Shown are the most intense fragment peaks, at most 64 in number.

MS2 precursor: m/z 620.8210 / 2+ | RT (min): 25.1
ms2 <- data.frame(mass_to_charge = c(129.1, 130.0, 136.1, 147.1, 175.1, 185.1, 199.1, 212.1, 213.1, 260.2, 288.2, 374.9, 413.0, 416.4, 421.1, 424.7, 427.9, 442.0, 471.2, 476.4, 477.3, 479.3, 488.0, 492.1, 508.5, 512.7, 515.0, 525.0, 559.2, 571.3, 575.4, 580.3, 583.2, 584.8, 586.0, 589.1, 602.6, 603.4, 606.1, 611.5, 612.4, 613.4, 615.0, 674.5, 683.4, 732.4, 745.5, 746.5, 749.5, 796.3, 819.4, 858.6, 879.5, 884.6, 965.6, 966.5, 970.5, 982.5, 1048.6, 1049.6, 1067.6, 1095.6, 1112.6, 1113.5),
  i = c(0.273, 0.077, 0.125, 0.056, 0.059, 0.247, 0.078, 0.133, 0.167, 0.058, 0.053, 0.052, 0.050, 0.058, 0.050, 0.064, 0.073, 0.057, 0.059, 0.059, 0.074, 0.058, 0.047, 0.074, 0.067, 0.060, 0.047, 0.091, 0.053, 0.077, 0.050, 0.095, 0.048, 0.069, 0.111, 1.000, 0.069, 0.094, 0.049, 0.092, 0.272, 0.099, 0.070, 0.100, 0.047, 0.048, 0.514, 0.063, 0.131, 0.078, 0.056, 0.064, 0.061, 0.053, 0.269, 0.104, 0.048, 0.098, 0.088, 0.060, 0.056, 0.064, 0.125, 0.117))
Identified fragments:
175.1 y1 +R
288.2 y2 +L
416.4 y3 +Q
749.5 y6 +YGI
965.6 y8 +SE
1112.6 y9 +M(+15.99)
492.1 b4
732.4 y6-NH3
1095.6 y9-NH3
1048.6 b9-H2O
136.1 imm Y
966.5 y8 M+1
Leading candidate: KM(+15.99)SEYGIQLR
How sure: 99%
Mods: oxidation on M2
Theoretical neutral mass: 1239.6282 Da
Error: -0.6 ppm
Share of listed intensity explained: 17%
Bond coverage: 6 of 9
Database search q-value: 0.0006
From protein: Small ribosomal subunit protein uS4 (rpsD, B8I807)
Protein's organism: Ruminiclostridium cellulolyticum
Neutral mass: 1239.627 Da

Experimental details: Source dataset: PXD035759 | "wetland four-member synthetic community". Recorded for this sample: organism: Ruminiclostridium cellulolyticum + Desulfovibrio vulgaris + Methanospirillum hungatei + Methanosaeta concilii; strain: H10 + Hildenborough + JF-1 + GP6; material: cells (quad-culture cell pellet); medium: modified VM medium with 10 g/L cellulose. Protease used: trypsin. Mass spectrometer: LTQ Orbitrap Elite. Fragmentation method: HCD. Fragment masses are of low resolution, good to about 0.5 m/z.